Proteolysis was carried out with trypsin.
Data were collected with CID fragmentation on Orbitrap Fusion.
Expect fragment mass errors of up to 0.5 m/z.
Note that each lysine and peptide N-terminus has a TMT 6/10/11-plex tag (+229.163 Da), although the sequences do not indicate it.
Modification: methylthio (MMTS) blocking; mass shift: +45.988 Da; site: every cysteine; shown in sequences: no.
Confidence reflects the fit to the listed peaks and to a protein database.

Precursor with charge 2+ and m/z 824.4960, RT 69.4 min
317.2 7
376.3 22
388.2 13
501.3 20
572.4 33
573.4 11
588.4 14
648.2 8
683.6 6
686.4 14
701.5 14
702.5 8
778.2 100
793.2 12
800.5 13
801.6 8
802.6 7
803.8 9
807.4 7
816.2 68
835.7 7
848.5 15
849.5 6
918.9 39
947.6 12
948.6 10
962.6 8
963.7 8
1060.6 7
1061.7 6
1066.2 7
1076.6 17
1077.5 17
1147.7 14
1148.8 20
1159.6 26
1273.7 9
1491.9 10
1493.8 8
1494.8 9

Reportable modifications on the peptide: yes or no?
None.

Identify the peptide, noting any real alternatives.
- SAISLFNNPVK | very strong

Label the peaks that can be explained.
572.4 (y3) | 376.3 (y1) | 501.3 (b3) | 1076.6 (b8) | 848.5 (b6) | 588.4 (b4) | 686.4 (y4) | 701.5 (b5) | 1147.7 (y8) | 388.2 (b2) | 800.5 (y5) | 947.6 (y6) | 573.4 (y3 isotope) | 962.6 (b7) | 801.6 (y5 isotope) | 702.5 (b5 isotope) | 317.2 (b1) | 1060.6 (y7) | 849.5 (b6 isotope) | 683.6 (b5-H2O)

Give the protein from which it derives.
Asporin (ASPN, Q9BXN1), residues 345 to 355.